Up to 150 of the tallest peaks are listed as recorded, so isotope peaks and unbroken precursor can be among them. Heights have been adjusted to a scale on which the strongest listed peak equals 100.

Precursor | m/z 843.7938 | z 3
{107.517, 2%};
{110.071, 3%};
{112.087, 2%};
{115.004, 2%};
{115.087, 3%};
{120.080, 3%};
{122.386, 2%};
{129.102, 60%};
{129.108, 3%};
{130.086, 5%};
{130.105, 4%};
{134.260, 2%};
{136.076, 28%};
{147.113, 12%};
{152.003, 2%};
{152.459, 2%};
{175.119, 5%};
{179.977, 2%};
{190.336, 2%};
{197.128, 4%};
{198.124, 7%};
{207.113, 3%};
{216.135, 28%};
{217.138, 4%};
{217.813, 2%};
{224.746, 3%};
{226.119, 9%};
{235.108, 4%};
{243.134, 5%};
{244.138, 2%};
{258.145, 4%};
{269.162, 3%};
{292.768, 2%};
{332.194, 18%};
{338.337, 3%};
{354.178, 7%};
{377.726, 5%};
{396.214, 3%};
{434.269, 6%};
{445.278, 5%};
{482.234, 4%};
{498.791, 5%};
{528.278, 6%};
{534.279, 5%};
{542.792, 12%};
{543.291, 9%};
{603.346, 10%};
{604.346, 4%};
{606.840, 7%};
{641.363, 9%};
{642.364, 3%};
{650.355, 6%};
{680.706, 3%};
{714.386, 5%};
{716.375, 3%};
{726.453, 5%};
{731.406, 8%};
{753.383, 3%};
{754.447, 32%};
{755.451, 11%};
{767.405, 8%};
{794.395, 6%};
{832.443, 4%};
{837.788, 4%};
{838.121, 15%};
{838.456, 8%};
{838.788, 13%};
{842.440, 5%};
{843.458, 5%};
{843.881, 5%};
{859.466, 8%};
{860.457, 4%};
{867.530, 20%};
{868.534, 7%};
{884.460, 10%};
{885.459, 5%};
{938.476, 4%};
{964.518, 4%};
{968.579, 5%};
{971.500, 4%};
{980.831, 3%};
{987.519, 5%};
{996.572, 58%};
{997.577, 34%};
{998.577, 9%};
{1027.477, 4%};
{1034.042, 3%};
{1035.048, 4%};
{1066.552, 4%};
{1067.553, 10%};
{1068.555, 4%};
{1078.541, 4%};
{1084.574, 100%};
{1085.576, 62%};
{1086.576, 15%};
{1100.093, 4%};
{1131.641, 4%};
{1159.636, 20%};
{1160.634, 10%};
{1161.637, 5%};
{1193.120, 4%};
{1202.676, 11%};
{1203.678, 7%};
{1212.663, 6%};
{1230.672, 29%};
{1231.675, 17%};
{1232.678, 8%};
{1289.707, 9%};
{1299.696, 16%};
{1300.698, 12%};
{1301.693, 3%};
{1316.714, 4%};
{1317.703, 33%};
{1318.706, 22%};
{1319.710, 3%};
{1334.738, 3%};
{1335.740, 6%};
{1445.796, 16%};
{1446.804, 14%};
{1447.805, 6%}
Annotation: 1084.574 -> y10, 1085.576 -> y10 iso1, 129.102 -> y1-H2O, 996.572 -> b8, 997.577 -> b8 iso1, 1317.703 -> b11, 754.447 -> b6, 1230.672 -> b10, 136.076 -> imm. Y, 216.135 -> int. SK, 1318.706 -> b11 iso1, 867.530 -> b7, 1159.636 -> b9, 332.194 -> y3, 1231.675 -> b10 iso1, 1299.696 -> y12, 1445.796 -> b12, 1086.576 -> y10 iso2, 838.121 -> prec-NH3(3+), 1446.804 -> b12 iso1, 838.788 -> prec-NH3(3+) iso2, 147.113 -> y1, 1300.698 -> y12 iso1, 542.792 -> y10(2+), 755.451 -> b6 iso1, 1202.676 -> a10, 1067.553 -> y10-NH3, 1160.634 -> b9 iso1, 603.346 -> y6, 543.291 -> y10(2+) iso1, 998.577 -> b8 iso2, 641.363 -> b5, 1289.707 -> a11, 226.119 -> int. PQ, 859.466 -> y8, 1232.678 -> b10 iso2, 838.456 -> prec-NH3(3+) iso1, 731.406 -> y7, 767.405 -> y14(2+), 354.178 -> int. PQQ, 868.534 -> b7 iso1, 1203.678 -> a10 iso1, 198.124 -> int. PQ-CO, 606.840 -> y11(2+), 1212.663 -> y11, 528.278 -> b4, 434.269 -> b7(2+), 650.355 -> y12(2+), 1447.805 -> b12 iso2, 726.453 -> a6, 377.726 -> b6(2+), 243.134 -> int. IQ(deam), 130.086 -> y1-NH3, 445.278 -> y4, 987.519 -> y9, 1161.637 -> b9 iso2, 968.579 -> a8, 498.791 -> b8(2+), 534.279 -> y10-NH3(2+), 1131.641 -> a9, 604.346 -> y6 iso1, 1068.555 -> y10-NH3 iso1, 837.788 -> prec-H2O(3+), 482.234 -> int. PQQQ, 130.105 -> y1-H2O iso1, 235.108 -> int. YA, 217.138 -> int. SK iso1, 258.145 -> y2-NH3, 642.364 -> b5 iso1, 1319.710 -> b11 iso2, 1301.693 -> y12 iso2, 1034.042 -> b18-H2O(2+), 207.113 -> int. YA-CO, 112.087 -> imm. R-NH3
Ranked matches:
- RIQ(deam)ELILEYASKPQQQGTLGQK	0.95
PTMs: deamidation on Q3 | Chemical formula: C111H185N31O36 | Theoretical neutral mass: 2528.3599 Da | Cleavages seen: 16 of 21 | Measured neutral mass: 2528.360 Da

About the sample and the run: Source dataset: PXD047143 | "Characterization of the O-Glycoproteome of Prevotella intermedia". This one is from Prevotella intermedia ATCC 25611 = DSM 20706. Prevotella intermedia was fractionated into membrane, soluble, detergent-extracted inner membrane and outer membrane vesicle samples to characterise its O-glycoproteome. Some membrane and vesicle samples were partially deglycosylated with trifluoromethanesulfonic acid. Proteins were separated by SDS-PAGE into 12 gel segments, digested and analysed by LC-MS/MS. Sample conditions: strain: ATCC 25611. Digestion: trypsin. The peptides were measured on Orbitrap Fusion Lumos.